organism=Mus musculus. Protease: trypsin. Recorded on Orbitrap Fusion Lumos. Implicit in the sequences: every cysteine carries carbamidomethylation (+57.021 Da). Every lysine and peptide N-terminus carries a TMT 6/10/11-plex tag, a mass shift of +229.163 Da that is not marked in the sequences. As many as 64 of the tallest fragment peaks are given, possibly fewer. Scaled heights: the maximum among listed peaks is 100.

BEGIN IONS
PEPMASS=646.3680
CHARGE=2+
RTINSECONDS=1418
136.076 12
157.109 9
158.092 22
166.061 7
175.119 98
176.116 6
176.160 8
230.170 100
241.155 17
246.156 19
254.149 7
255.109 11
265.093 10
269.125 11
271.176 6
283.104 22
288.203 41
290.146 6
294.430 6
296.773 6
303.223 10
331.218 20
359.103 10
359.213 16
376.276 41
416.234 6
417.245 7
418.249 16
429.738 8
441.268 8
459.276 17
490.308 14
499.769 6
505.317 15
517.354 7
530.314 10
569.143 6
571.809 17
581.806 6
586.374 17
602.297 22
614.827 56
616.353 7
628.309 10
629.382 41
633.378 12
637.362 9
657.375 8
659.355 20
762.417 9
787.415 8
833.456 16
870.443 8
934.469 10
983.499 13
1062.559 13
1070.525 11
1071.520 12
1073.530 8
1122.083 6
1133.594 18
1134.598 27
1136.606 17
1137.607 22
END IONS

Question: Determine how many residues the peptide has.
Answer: Number of residues: 7.

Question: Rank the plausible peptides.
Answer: TQAEQEK
Assignment confidence: 0.99

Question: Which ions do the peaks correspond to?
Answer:
y1 +K: 376.28
y2 +E: 505.32
y3 +Q: 633.38
y4 +E: 762.42
y5 +A: 833.46
b1 +T: 331.22
b2 +Q: 459.28
b3 +A: 530.31
b4 +E: 659.36
b5 +Q: 787.42
y3-NH3: 616.35
b2-H2O: 441.27
a1: 303.22
precursor-H2O++: 637.36
whole tag: 230.17

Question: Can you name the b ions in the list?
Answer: b1, b2, b3, b4 and b5.

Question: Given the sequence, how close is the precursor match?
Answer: That is an error of +2.3 ppm, since the calculated m/z is 646.3665.

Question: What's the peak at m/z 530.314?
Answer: It is b3 at m/z 530.314: the first 3 residues (TQA), charge 1+.

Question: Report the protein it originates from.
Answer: Myosin phosphatase Rho-interacting protein (Mprip, Q5SWZ5), residues 1370 to 1376.